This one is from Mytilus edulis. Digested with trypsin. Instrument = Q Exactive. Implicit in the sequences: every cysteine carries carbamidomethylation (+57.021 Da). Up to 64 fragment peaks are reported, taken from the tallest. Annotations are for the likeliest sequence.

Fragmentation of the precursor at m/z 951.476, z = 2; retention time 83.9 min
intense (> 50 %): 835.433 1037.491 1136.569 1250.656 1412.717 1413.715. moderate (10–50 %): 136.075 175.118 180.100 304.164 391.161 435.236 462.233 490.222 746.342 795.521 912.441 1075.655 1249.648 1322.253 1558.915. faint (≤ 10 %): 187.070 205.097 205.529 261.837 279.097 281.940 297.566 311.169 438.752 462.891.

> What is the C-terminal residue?
The residue is arginine (R).

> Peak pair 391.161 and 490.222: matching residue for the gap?
The difference is 99.061, which corresponds to valine (V), residue mass 99.068.

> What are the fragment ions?
y(9)+ at 1037.491; y(12)+ isotope at 1413.715; y(10)+ at 1136.569; y(7)+ at 835.433; y(12)+ at 1412.717; y(11)+ isotope at 1250.656; y(11)+ at 1249.648; b(5)+ at 490.222; a(5)+ at 462.233; y(1)+ at 175.118; imm(Y) at 136.075; y(3)+ at 435.236; b(4)+ at 391.161; internal-FGV at 304.164; b(2)+ at 187.070; internal-FG at 205.097

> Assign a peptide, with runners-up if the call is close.
1. GEFGVYLVSDGTNKPYR: confident

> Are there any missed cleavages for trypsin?
No, none.

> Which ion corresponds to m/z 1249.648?
The ion y(11)+ gives the peak at m/z 1249.648; it corresponds to the last 11 residues (LVSDGTNKPYR), charge 1+.

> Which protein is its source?
Complex I-49kD (MEDL_26464, A0A8S3RW55), residues 330 to 346; the same sequence is also encoded elsewhere (other genes: 1).